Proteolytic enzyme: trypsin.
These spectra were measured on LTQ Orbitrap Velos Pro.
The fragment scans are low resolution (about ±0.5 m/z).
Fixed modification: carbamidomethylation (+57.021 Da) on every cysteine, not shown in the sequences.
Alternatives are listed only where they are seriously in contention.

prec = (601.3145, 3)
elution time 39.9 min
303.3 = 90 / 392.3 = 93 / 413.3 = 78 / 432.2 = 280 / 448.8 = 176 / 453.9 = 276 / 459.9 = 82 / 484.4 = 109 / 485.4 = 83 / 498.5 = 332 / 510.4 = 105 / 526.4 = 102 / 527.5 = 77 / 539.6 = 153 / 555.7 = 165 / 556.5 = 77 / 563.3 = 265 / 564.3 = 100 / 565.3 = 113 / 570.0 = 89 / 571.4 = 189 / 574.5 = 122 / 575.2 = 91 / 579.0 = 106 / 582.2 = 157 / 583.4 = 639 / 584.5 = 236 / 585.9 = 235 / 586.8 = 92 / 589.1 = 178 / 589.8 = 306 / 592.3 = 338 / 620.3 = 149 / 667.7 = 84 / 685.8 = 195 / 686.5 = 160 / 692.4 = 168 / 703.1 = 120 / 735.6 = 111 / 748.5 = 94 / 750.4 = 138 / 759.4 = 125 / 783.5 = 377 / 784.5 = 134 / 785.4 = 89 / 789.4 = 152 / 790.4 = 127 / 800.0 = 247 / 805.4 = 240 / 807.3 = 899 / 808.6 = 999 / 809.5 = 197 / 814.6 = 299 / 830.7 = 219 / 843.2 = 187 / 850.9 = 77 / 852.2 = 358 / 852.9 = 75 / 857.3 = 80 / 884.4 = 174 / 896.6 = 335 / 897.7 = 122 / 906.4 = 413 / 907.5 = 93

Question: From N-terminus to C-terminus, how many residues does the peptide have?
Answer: Its length is 16 residues.

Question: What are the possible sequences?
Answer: KAAAALAWLVDEMEQR
Match confidence: confident, 99%

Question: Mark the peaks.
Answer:
- 807.3: y6
- 906.4: y7
- 783.5: b8
- 896.6: b9
- 498.5: b10²⁺
- 814.6: b15²⁺
- 432.2: y3
- 453.9: y7²⁺
- 563.3: y4
- 685.8: b13²⁺
- 448.8: b9²⁺
- 692.4: y5
- 620.3: b12²⁺
- 750.4: b14²⁺
- 784.5: b8 isotope
- 897.7: b9 isotope
- 510.4: y8²⁺
- 526.4: b6
- 564.3: y4 isotope
- 907.5: y7 isotope
- 392.3: b8²⁺
- 303.3: y2
- 413.3: b5

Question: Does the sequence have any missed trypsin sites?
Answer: Cleavage did not occur after K1; the total is 1.